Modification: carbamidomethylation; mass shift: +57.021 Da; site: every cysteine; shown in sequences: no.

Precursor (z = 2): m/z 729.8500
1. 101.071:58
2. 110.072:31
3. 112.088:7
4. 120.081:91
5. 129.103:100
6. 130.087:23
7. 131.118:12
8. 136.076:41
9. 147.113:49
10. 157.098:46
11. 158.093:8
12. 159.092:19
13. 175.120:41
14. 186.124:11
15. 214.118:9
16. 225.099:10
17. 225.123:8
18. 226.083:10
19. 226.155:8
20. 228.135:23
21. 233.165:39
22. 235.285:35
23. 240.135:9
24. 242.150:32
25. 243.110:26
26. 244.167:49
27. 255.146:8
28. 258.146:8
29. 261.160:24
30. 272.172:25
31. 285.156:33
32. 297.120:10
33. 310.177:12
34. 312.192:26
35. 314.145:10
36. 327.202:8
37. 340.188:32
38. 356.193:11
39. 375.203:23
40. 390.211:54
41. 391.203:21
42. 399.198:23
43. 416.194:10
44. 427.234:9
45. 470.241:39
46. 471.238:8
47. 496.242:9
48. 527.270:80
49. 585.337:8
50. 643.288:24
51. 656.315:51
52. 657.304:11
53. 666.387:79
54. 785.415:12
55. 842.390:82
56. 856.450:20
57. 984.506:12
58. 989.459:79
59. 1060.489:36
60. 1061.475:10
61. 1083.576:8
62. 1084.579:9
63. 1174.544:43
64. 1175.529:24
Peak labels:
- immonium Q, 101.071
- immonium H, 110.072
- immonium R-NH3, 112.088
- immonium F, 120.081
- a1+, 129.103
- b1+, 157.098
- y1-NH3+, 158.093
- immonium W, 159.092
- y1+, 175.120
- internal QN, 243.110
- b2+, 285.156
- internal QNA, 314.145
- y4+, 390.211
- b3+, 399.198
- b4+, 470.241
- y5+, 527.270
- y11-NH3++, 643.288
- y6+, 656.315
- y7+, 842.390
- y8+, 989.459
- y9+, 1060.489
- y10+, 1174.544
Sequence: [Carbamyl]-LQNAFWEHGASR - high, 99%
PTMs: carbamylation on the N-terminus | Elemental formula: C64H91N21O19 | Backbone bonds with an ion: 9 of 11 | From protein: RelA-associated inhibitor (PPP1R13L, Q8WUF5) | Residues: 378-389 | Taxon: Homo sapiens

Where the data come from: The sample was sourced from Homo sapiens. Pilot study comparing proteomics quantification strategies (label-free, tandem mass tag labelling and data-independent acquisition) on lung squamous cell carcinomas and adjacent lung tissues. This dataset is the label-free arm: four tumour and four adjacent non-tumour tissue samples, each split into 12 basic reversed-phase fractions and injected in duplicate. Tissue protein digested; peptides fractionated by basic reversed-phase LC into 12 fractions; label-free LC-MS/MS on Q Exactive (data-dependent acquisition), duplicate injections. Experimental condition: material: lung tissue; clinical group: lung squamous cell carcinoma tumor; method: label-free LC-MS/MS, Q Exactive, basic reversed-phase fractionation; fraction: bRPLC fraction 11. The proteins had been digested by trypsin. MS2 fragmentation method: HCD.